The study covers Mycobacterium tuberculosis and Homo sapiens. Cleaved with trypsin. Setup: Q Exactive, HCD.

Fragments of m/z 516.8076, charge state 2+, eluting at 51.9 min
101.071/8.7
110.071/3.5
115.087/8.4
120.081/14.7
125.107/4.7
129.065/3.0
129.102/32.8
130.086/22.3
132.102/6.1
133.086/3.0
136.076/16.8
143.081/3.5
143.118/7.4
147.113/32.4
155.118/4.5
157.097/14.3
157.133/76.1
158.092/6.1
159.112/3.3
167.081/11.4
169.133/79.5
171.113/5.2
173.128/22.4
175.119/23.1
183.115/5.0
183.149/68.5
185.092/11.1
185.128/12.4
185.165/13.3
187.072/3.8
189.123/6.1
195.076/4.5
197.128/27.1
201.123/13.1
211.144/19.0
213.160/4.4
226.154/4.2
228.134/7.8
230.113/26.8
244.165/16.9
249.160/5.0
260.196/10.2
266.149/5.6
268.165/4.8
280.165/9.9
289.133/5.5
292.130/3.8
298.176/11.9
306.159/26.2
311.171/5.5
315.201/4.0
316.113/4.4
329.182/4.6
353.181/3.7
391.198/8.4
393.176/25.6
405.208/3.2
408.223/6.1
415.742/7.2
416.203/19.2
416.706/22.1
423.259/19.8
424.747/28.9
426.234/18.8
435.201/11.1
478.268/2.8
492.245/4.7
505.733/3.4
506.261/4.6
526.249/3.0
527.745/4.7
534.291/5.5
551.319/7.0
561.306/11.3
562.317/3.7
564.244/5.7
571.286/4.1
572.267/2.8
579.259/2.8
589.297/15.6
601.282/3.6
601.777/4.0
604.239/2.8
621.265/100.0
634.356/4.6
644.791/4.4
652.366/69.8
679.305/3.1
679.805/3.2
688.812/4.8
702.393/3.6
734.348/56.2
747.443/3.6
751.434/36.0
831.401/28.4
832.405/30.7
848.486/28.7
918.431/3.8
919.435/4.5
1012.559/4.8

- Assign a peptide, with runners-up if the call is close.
  AIPVTQYLK
Confidence: 0.99
Other contenders: nothing close

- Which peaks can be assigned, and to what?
  101.071: immonium Q; 129.102: y1-H2O; 130.086: y1-NH3; 136.076: immonium Y; 147.113: y1; 157.133: a2; 185.128: b2; 260.196: y2; 311.171: int VTQ-H2O; 329.182: int VTQ; 393.176: int TQY; 415.742: y7-H2O²⁺; 423.259: y3; 424.747: y7²⁺; 426.234: int PVTQ; 492.245: int VTQY; 506.261: int TQYL; 534.291: y4-NH3; 551.319: y4; 589.297: int PVTQY; 634.356: y5-H2O; 652.366: y5; 751.434: y6; 848.486: y7
Looks chimeric with: LSPLGEEMR (2+, m/z 516.26): 175.119: y1; 201.123: b2; 298.176: b3; 306.159: y2; 435.201: y3; 564.244: y4; 621.265: y5; 734.348: y6; 831.401: y7; 918.431: y8